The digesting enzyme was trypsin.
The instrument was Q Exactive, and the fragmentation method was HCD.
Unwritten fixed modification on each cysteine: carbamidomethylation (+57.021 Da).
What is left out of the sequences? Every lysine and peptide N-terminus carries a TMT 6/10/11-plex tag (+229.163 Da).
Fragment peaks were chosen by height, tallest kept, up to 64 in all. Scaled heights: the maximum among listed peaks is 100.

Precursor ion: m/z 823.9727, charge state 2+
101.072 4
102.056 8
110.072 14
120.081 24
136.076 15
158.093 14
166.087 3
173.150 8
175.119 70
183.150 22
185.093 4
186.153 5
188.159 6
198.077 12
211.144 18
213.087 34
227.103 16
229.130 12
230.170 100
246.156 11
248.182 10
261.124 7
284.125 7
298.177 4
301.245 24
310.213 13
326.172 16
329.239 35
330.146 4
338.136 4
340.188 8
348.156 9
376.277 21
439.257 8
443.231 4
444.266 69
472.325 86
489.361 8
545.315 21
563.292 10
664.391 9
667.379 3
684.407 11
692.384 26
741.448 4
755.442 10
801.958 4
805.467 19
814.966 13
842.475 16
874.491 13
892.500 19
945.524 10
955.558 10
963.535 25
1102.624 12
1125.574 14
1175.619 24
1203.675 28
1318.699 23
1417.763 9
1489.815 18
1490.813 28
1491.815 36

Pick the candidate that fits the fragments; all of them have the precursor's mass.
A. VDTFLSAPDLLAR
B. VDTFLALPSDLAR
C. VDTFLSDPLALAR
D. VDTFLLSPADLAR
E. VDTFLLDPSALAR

A - VDTFLSAPDLLAR.

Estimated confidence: very strong
Ions assigned: 120.081 -> immonium F | 158.093 -> y1-NH3 | 175.119 -> y1 | 185.093 -> internal PD-CO | 213.087 -> internal PD | 229.130 -> y2-NH3 | 230.170 -> intact tag | 246.156 -> y2 | 284.125 -> internal APD | 301.245 -> a1 | 326.172 -> internal PDL | 329.239 -> b1 | 439.257 -> internal PDLL | 444.266 -> b2 | 472.325 -> y4 | 545.315 -> b3 | 664.391 -> a4 | 667.379 -> y6-NH3 | 684.407 -> y6 | 692.384 -> b4 | 755.442 -> y7 | 805.467 -> b5 | 814.966 -> parent-H2O(2+) | 842.475 -> y8 | 874.491 -> b6-H2O | 892.500 -> b6 | 945.524 -> b7-H2O | 955.558 -> y9 | 963.535 -> b7 | 1102.624 -> y10 | 1175.619 -> b9 | 1203.675 -> y11 | 1318.699 -> y12